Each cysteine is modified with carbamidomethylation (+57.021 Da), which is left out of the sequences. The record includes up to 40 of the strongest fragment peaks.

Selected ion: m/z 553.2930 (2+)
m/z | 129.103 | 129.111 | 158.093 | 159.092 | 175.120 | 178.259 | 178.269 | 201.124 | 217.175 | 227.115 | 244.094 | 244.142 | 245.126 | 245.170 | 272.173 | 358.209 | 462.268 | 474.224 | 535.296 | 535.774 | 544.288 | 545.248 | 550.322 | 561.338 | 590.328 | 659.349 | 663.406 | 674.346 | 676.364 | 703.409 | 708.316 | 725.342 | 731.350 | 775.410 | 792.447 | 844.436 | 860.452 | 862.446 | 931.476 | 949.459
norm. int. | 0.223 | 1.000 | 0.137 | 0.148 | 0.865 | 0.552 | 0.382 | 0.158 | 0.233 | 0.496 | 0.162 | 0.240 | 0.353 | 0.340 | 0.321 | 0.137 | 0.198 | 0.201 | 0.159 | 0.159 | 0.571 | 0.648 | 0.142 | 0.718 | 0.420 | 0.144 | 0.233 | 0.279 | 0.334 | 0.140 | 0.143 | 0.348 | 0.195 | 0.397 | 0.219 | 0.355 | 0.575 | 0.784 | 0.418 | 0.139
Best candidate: SRWDVSISR
Reliability: 99%
Modified residues: none; Precursor error: +3.5 ppm; Explained intensity: 49%; Protein match: Hypothetical conserved protein (RHE_CH03024, Q2K5U5); Protein's organism: Rhizobium etli; Observed mass: 1104.571 Da; Order not shown by the fragments: S1-R2
Peak labels:
ion	m/z
y1-NH3+	158.093
imm. W	159.092
y1+	175.120
internal SI	201.124
b2-NH3+	227.115
b2+	244.142
y2-NH3+	245.126
y3-NH3+	358.209
y4+	462.268
parent-H2O++	544.288
b4+	545.248
y5+	561.338
y6+	676.364
b6+	731.350
b7+	844.436
y7+	862.446
b8+	931.476

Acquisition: Organism: Rhizobium etli CFN 42. Cells lysed in urea/CHAPS, reduced, alkylated with IAA, ethanol-precipitated, lysines chemically acetylated, trypsin-digested, SDC removed; nano-LC-MS/MS on Orbitrap, MaxQuant label-free identification. Conditions of this sample: strain: CFN42; material: bacteroids from root nodules; setting: symbiosis with Phaseolus vulgaris; time: 18 days post-inoculation. Protease: trypsin. Instrument: LTQ (fragmentation by HCD).